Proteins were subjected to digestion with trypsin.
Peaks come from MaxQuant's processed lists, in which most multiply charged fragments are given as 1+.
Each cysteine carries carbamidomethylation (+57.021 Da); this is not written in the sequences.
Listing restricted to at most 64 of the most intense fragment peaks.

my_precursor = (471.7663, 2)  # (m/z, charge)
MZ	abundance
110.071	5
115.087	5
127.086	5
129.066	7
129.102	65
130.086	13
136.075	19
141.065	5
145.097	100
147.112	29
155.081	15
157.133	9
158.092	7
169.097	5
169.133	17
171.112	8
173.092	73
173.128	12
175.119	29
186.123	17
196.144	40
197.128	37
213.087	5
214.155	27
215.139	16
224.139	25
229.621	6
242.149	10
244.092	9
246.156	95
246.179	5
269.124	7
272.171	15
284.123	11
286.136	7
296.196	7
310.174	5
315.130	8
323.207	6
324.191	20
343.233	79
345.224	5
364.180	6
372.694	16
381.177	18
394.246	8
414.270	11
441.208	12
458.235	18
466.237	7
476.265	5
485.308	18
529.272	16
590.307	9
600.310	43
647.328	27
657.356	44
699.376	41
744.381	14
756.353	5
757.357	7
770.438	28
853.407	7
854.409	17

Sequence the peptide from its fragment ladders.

The precursor is at m/z 471.7663, its charge is 2+, and its neutral mass is 941.518 Da.

y-ion series, C-terminus onward, starting at 19.018 (water plus a proton):
y1 147.112: +128.094 = K
y2 246.179: +99.067 = V
y3 343.233: +97.054 = P
y4 414.270: +71.037 = A
y5 485.308: +71.038 = A
y7 657.356: +172.048 = a gap, perhaps D + G
y8 770.438: +113.082 = L/I
From the last y ion up to MH+: 172.09 = a gap, perhaps A + T

What the steps support is [172.09]L[172.048]AAPVK; they leave the rest open. Read L as L or I.

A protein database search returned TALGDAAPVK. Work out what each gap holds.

Gap 172.09 -> TA (172.085)
Gap 172.048 -> GD (172.048)
Whole peptide: calculated 941.518 Da, measured 941.518.

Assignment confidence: almost certain, 99%
Ion assignments:
147.112,y1
246.179,y2
343.233,y3
414.270,y4
485.308,y5
657.356,y7
770.438,y8
173.092,b2
129.102,y1-H2O
130.086,y1-NH3
155.081,b2-H2O
145.097,a2
242.149,int(ALG)
244.092,int(GDA)
315.130,int(GDAA)